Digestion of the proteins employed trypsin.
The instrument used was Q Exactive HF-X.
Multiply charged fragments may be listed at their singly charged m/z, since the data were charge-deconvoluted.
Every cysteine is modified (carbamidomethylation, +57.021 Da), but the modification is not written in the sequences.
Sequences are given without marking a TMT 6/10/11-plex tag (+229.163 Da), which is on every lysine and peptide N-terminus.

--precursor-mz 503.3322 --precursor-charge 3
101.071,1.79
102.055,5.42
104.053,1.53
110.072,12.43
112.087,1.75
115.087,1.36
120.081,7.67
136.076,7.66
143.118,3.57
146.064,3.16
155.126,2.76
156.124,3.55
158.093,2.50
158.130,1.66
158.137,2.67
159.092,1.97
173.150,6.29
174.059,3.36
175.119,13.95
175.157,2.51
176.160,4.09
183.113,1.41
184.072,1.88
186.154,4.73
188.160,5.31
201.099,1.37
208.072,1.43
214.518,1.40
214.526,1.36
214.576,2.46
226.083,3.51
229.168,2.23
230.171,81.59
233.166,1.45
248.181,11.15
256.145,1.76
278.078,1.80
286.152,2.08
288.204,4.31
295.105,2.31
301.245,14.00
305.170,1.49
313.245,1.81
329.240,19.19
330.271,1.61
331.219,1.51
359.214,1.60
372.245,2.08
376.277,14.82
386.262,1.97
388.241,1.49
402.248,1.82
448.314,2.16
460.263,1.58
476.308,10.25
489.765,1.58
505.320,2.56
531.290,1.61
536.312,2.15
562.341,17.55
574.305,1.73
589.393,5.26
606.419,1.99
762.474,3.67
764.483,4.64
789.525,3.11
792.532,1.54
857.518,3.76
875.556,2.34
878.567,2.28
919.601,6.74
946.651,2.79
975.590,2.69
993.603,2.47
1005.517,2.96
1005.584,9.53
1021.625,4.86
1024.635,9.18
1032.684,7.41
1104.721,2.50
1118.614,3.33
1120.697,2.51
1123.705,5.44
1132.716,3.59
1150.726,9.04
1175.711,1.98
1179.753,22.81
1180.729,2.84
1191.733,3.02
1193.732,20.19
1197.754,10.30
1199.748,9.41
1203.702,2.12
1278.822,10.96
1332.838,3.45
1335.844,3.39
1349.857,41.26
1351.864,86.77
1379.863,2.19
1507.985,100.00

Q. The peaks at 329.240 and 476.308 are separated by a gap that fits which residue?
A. The interval measures 147.068 and matches phenylalanine (F), residue mass 147.068.

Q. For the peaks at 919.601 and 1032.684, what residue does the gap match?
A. The difference is 113.083, which corresponds to leucine or isoleucine (L/I), residue mass 113.084.

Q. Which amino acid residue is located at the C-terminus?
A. K, that is, lysine.

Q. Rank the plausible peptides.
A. VFLKGEK [99%]

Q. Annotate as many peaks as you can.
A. 102.06 imm(E); 120.08 imm(F); 230.17 cleaved tag; 301.25 a1; 329.24 b1; 376.28 y1; 448.31 a2; 476.31 b2; 505.32 y2; 562.34 y3; 589.39 b3; 919.60 y4; 946.65 b4; 1032.68 y5; 1104.72 a6; 1132.72 b6; 1179.75 y6; 1507.99 p